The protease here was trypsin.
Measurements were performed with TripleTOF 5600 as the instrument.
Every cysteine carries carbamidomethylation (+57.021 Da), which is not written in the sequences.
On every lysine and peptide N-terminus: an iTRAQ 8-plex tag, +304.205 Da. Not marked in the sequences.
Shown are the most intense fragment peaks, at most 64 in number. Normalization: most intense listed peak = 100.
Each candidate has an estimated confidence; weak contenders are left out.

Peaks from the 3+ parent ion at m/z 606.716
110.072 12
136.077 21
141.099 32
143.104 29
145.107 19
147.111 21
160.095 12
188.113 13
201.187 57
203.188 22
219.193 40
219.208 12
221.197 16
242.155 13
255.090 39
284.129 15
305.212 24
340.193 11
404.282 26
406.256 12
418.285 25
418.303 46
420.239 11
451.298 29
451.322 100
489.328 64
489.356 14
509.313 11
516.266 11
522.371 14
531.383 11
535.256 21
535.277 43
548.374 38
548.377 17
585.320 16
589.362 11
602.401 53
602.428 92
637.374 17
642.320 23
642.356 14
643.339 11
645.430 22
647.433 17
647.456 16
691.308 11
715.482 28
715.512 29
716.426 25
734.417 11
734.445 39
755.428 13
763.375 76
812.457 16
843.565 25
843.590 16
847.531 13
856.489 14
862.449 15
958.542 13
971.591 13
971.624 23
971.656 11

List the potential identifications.
IALLQQIEGPK, very strong

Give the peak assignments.
mz,ion
451.322,y1 +K
548.374,y2 +P
734.445,y4 +EG
847.531,y5 +I
418.303,b1 +I
489.328,b2 +A
602.428,b3 +L
715.512,b4 +L
843.565,b5 +Q
971.624,b6 +Q
716.426,y4-H2O
958.542,y6-NH3
284.129,int. EGP